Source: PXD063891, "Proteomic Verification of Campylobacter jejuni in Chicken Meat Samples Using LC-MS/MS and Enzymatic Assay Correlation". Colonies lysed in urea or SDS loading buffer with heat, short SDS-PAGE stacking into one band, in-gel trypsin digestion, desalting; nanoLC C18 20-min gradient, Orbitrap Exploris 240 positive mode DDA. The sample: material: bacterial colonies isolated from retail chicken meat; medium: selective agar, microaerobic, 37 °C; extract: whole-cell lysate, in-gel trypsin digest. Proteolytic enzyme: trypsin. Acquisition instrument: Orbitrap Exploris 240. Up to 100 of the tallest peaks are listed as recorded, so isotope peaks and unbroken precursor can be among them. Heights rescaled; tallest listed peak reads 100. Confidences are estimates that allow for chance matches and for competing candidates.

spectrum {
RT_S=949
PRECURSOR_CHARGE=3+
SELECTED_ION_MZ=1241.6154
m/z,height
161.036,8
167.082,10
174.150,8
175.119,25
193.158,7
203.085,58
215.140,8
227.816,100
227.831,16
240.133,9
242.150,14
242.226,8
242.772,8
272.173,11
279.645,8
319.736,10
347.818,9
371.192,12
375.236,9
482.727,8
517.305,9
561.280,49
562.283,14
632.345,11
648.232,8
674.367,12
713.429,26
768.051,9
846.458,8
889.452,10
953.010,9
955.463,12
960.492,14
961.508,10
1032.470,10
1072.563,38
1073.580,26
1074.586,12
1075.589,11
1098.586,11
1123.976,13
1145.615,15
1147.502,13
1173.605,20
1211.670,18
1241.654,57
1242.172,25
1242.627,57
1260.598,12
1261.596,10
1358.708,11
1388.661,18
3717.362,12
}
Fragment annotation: y1 at 175.12 | y5 at 561.28 | y5 iso1 at 562.28 | y6 at 674.37 | y9 at 1032.47 | y10 at 1147.50 | b11 at 1211.67 | y11 at 1260.60 | y11 iso1 at 1261.60 | y12 at 1388.66
Candidate peptides:
* VLGEQVTLELEASMVYLQMSIQLDDQDLPGMTR, probability 0.90
Mods: none | Formula: C160H264N40O55S3 | Calculated monoisotopic mass: 3721.8253 Da | Error: -0.2 ppm | Share of listed intensity explained: 19% | Backbone bonds with an ion: 8 of 32 | Order not fixed by the main ion series: V1-E11, A12-I21, D25-D27, P29-T32